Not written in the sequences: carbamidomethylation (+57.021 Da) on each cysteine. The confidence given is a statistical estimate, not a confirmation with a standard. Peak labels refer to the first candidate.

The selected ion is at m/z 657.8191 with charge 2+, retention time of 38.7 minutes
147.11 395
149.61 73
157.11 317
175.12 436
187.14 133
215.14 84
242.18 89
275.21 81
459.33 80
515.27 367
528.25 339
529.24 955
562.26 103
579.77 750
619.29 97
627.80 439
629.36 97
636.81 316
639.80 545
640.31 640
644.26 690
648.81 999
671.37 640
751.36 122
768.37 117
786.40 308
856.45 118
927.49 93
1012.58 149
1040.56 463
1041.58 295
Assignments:
mz,ion
175.12,y1 +R
515.27,y4 +GPW
671.37,y5 +R
786.40,y6 +D
579.77,y10++
529.24,b5
644.26,b6 +D
157.11,y1-H2O
648.81,parent-H2O++
Sequence: RGAEDDRGPWR (prob. 99%)
Mods: none | Chemical formula: C54H83N21O18 | Theoretical neutral mass: 1313.6225 Da | Mass error: +0.9 ppm | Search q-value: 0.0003 | From protein: Eukaryotic translation initiation factor 3 subunit A (EIF3A, Q14152) | Protein positions: 1131-1141 | Taxon: Homo sapiens

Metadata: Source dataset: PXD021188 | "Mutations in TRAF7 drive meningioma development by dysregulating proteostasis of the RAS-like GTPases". This one is from Homo sapiens. The sample: material: primary meningeal cells; extract: tryptic digest, total proteome. The proteins had been digested by trypsin. Source instrument: Q Exactive HF.